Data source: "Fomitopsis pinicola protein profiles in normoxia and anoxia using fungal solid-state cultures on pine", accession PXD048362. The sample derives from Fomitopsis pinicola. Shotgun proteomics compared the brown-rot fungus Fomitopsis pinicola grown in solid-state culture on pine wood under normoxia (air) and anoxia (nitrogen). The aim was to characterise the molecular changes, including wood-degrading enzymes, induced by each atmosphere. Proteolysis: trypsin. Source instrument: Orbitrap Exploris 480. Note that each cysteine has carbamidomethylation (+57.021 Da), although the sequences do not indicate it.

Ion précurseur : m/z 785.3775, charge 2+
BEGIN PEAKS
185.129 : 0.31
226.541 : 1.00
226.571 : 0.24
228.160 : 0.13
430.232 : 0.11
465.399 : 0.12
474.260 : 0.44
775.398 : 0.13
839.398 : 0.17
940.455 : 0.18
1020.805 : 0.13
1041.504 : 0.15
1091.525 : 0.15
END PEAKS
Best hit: IATENTTFAM(+15.99)PETK
Probability correct: 0.90
Mods: oxidation on M10
Theoretical neutral mass: 1568.7392 Da
Mass error: +0.8 ppm
Intensity explained: 38%
Cleavages seen: 5 of 13
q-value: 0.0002
Peaks accounted for:
BEGIN PEAKS
185.129 : 0.31 "b2"
226.541 : 1.00 "?"
226.571 : 0.24 "?"
228.160 : 0.13 "?"
430.232 : 0.11 "?"
465.399 : 0.12 "?"
474.260 : 0.44 "y4"
775.398 : 0.13 "?"
839.398 : 0.17 "y7"
940.455 : 0.18 "y8"
1020.805 : 0.13 "?"
1041.504 : 0.15 "y9"
1091.525 : 0.15 "?"
END PEAKS